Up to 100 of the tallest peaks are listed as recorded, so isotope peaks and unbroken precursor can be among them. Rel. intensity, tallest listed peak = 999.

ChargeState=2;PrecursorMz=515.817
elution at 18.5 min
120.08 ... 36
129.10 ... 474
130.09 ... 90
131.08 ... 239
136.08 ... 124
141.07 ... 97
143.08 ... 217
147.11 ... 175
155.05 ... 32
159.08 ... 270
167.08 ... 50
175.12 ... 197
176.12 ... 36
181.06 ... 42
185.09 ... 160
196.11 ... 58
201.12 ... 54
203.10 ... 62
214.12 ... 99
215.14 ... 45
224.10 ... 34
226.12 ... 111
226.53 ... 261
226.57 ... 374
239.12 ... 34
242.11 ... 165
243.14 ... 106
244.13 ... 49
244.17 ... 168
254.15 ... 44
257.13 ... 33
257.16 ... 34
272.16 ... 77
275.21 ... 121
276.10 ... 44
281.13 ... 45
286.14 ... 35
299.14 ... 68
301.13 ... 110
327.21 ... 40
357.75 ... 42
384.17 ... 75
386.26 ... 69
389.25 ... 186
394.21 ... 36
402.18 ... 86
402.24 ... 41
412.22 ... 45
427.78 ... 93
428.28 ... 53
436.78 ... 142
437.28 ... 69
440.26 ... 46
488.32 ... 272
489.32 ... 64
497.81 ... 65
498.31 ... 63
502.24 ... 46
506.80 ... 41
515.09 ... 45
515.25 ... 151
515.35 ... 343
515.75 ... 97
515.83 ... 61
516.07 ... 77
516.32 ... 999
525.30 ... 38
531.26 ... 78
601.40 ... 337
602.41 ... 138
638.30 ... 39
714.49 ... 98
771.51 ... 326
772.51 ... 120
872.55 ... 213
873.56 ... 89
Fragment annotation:
| m/z | ion |
|---|---|
| 129.10 | y1-H2O |
| 130.09 | y1-NH3 |
| 131.08 | a2 |
| 141.07 | b2-H2O |
| 147.11 | y1 |
| 159.08 | b2 |
| 185.09 | int TT-H2O |
| 203.10 | int TT |
| 214.12 | int VN |
| 242.11 | b3-H2O |
| 243.14 | int NK |
| 254.15 | int TGL-H2O |
| 272.16 | int TGL |
| 275.21 | y2 |
| 299.14 | b4-H2O |
| 357.75 | y6^2 |
| 386.26 | y7^2 |
| 389.25 | y3 |
| 412.22 | b5-H2O |
| 427.78 | y8-H2O^2 |
| 428.28 | y8-H2O^2+i |
| 436.78 | y8^2 |
| 437.28 | y8^2+i |
| 488.32 | y4 |
| 489.32 | y4+i |
| 525.30 | b6-H2O |
| 601.40 | y5 |
| 602.41 | y5+i |
| 714.49 | y6 |
| 771.51 | y7 |
| 772.51 | y7+i |
| 872.55 | y8 |
| 873.56 | y8+i |
Candidates:
* GTTGLIVNKK - secure, 99%
PTMs: none; Chemical formula: C45H83N13O14; Theoretical neutral mass: 1029.6182 Da; Share of listed intensity explained: 50%; Species: Fervidobacterium changbaicum; Specificity: one end was not made by the enzyme

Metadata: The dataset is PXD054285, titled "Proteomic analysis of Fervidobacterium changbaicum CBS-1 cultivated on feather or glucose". Taxonomy: Fervidobacterium changbaicum. Experimental condition: strain: CBS-1; genome: CP026721. Enzymatic digestion was performed using trypsin. MS/MS acquired on Orbitrap Exploris 480.